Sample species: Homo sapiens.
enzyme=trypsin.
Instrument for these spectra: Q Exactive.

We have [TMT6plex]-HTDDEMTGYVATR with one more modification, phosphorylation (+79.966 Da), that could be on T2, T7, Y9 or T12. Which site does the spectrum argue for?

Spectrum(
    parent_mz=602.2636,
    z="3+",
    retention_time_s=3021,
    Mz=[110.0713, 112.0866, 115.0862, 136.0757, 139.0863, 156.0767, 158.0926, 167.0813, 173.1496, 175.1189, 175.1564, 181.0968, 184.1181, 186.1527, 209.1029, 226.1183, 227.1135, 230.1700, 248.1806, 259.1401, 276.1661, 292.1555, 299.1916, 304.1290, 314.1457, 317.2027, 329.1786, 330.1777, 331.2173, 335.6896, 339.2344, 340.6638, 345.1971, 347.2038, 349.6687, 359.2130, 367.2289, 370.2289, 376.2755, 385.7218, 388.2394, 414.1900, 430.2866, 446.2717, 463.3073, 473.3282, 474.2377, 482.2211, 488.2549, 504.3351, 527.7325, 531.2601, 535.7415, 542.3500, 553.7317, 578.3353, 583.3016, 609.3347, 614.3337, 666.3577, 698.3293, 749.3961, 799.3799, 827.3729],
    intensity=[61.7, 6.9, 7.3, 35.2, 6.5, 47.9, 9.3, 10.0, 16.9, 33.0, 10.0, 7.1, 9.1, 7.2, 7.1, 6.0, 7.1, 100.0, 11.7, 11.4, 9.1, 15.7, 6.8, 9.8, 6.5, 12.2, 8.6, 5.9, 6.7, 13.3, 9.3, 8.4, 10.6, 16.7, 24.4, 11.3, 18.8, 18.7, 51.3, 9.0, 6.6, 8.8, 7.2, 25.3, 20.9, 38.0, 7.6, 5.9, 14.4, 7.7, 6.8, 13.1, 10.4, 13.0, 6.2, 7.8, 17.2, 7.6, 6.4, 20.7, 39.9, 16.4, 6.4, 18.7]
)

The site of modification is T7; the peptide is [TMT6plex]-HTDDEMT[Phospho]GYVATR. T7, not Y9, is consistent with y(5) at 609.3347 and y(6) at 666.3577. Modification at T7 explains b(4)^2 at 349.6687, b(4) at 698.3293 and b(5) at 827.3729; modification at T2 does not. Putting the modification on T7 matches y(3) at 347.2038, y(4) at 446.2717 and y(6) at 666.3577; putting it on T12 does not.

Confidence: almost certain, 99%
Fragment ions: 230.1700 -> whole tag, 110.0713 -> imm(H), 698.3293 -> b(4), 136.0757 -> imm(Y), 175.1189 -> y(1), 446.2717 -> y(4), 349.6687 -> b(4)^2, 666.3577 -> y(6), 367.2289 -> b(1), 827.3729 -> b(5), 583.3016 -> b(3), 347.2038 -> y(3), 749.3961 -> y(7)-H3PO4, 292.1555 -> b(3)^2, 259.1401 -> y(2)-NH3, 158.0926 -> y(1)-NH3, 339.2344 -> a(1), 276.1661 -> y(2), 184.1181 -> b(1)^2, 414.1900 -> b(5)^2, 340.6638 -> b(4)-H2O^2, 609.3347 -> y(5), 112.0866 -> imm(R-NH3), 799.3799 -> a(5), 330.1777 -> y(3)-NH3